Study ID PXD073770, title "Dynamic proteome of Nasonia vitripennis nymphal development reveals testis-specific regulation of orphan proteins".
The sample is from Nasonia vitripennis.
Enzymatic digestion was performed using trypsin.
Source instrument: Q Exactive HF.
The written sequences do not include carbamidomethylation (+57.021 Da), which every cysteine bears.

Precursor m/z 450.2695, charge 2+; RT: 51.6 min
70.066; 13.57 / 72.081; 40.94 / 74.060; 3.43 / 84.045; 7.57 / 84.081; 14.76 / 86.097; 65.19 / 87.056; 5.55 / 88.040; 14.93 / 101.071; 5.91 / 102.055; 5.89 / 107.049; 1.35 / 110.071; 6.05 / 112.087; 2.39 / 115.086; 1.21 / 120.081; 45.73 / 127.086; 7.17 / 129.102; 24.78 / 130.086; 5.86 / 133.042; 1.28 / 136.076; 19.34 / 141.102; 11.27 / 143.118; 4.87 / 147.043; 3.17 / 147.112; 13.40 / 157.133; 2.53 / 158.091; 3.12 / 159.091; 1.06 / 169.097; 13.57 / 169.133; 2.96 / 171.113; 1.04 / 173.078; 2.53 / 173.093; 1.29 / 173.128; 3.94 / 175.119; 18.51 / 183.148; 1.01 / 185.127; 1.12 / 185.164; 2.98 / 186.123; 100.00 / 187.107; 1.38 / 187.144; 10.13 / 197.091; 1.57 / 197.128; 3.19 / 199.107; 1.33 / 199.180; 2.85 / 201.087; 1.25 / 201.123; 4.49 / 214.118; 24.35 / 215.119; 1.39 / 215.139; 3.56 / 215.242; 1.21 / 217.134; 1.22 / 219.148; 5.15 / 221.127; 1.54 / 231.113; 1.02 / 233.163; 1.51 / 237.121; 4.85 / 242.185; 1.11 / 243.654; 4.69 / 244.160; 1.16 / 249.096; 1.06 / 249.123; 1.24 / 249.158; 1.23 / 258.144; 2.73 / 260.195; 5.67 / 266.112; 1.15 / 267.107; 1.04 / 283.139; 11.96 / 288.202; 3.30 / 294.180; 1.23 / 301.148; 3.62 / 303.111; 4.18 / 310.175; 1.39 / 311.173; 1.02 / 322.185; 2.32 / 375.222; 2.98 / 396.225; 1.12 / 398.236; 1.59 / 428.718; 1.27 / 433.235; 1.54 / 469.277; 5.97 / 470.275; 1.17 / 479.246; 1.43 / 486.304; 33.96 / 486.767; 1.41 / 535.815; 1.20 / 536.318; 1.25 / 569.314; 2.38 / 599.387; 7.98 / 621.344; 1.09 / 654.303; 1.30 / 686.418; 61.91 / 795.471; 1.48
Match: NVSLPTLR
P(correct): 0.98
Mass error: +0.9 ppm
Cleavages seen: 5 of 7
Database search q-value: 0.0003
Stretches of unproven order: N1-V2, P5-T6
What each peak is: y1 +R (175.119); y2 +L (288.202); y4 +PT (486.304); y4^2+ (243.654); y5 +L (599.387); y6 +S (686.418); b2 +NV (214.118); b3 +S (301.148); y1-NH3 (158.091); y4-NH3 (469.277); b2-NH3 (197.091); b3-H2O (283.139); b4-H2O (396.225); a1 (87.056); a2 (186.123); int VS-H2O (169.097); int PT-CO (171.113); int SL-CO (173.128); int VS (187.107); int TL-CO (187.144); int TL-H2O (197.128); int PT (199.107); int SL (201.123); int TL (215.139); Imm-P (70.066); Imm-V (72.081); Imm-T (74.060); Imm-L/I (86.097); Imm-R-NH3 (112.087)